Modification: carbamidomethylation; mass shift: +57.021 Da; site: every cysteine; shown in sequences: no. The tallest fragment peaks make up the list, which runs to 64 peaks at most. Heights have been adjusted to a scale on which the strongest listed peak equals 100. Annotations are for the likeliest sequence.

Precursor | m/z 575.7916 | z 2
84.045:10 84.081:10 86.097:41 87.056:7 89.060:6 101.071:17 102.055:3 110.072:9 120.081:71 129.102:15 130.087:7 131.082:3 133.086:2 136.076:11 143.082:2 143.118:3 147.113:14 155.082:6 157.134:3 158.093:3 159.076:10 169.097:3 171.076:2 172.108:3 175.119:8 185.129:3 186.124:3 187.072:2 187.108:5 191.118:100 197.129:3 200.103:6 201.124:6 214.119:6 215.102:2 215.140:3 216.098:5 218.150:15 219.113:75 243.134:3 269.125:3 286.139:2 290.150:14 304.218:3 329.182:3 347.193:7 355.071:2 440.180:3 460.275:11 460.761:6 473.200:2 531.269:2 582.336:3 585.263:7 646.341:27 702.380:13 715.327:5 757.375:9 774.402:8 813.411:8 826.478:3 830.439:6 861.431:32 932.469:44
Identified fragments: y(1) +K 147.113, y(2) +A 218.150, y(3) +E 347.193, y(4) +L 460.275, y(6) +AD 646.341, y(7) +Q 774.402, y(8) +S 861.431, y(9) +A 932.469, b(2) +AF 219.113, b(3) +A 290.150, y(1)-H2O 129.102, y(1)-NH3 130.087, y(2)-NH3 201.124, y(3)-H2O 329.182, y(7)-NH3 757.375, y(10)-H2O^2 531.269, a(2) 191.118, int(AS-CO) 131.082, int(AS) 159.076, int(QA-CO) 172.108, int(AD) 187.072, int(QA) 200.103, int(LE-CO) 215.140, int(SQ) 216.098, int(LE) 243.134, immonium E-H2O 84.045, immonium K-NH3 84.081, immonium L/I 86.097, immonium Q 101.071, immonium E 102.055, immonium F 120.081
Best match: AFASQADLEAK (prob. 99%)
Modified residues: none
Calculated mass: 1149.5666 Da
Mass error: +1.8 ppm
Matched intensity: 79%
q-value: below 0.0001
From protein: MBL fold metallo-hydrolase (H16_B1545, Q0K0Z2)
Measured neutral mass: 1149.569 Da

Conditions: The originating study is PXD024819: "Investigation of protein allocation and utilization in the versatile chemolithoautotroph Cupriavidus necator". Species: Cupriavidus necator H16. Protease used: trypsin. Measured on Q Exactive HF (HCD).